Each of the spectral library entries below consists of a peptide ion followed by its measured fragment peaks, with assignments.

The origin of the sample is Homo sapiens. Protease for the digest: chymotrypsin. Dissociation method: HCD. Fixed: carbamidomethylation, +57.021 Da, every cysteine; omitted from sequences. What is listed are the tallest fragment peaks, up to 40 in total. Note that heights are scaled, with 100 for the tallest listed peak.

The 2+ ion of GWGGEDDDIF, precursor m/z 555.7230
120.081 68 imm F
132.081 4
149.060 3
159.092 6 imm W
166.087 100 y1
178.312 7
178.318 3
187.087 4
188.071 3
201.124 3
216.114 8 a2
244.109 10 b2
244.130 5
279.171 3 y2
346.089 6 int(DDD)
359.120 5 int(GGED)
456.137 3
459.200 4 a5
469.184 3 b5-H2O
474.148 5
487.195 4 b5
532.153 4
553.154 4
571.164 7
584.211 3 b6-H2O
589.175 14
602.222 4 b6
699.238 4 b7-H2O
702.260 3
717.248 5 b7
730.232 5
786.270 3
796.254 3
798.292 4
804.281 3 a8
814.265 8 b8-H2O
832.275 19 b8
917.364 3 a9
927.348 6 b9-H2O
945.359 6 b9
Assignment confidence: 99%

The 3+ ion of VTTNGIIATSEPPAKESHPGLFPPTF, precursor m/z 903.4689
166.087 6 y1
173.129 16 a2
178.314 6
183.113 8 b2-H2O
201.124 17 b2
273.120 6 int(TNG)
284.161 10 b3-H2O
364.188 9 y3
443.231 6 y4-H2O
445.195 6
456.211 6 b5-NH3
461.241 100 y4
469.304 6
568.311 6 b6-H2O
608.310 6 y5
659.291 6
747.381 6
811.425 26 y15²⁺
817.083 6
875.469 19 y8
907.467 6
919.465 6 y17²⁺
969.987 9 y18²⁺
970.490 13 y18²⁺ isotope
1005.506 24 y19²⁺
1025.028 6
1053.542 6 y20-NH3²⁺
1062.048 38 y20²⁺
1119.091 9
1121.062 7
1124.590 6 b22²⁺
1147.101 12 y22²⁺
1161.609 20
1204.123 5 y23²⁺
1204.622 12 y23²⁺ isotope
1254.647 9 y24²⁺
1255.146 17 y24²⁺ isotope
1549.769 9
1621.843 17 y15
1662.855 11
Assignment confidence: 99%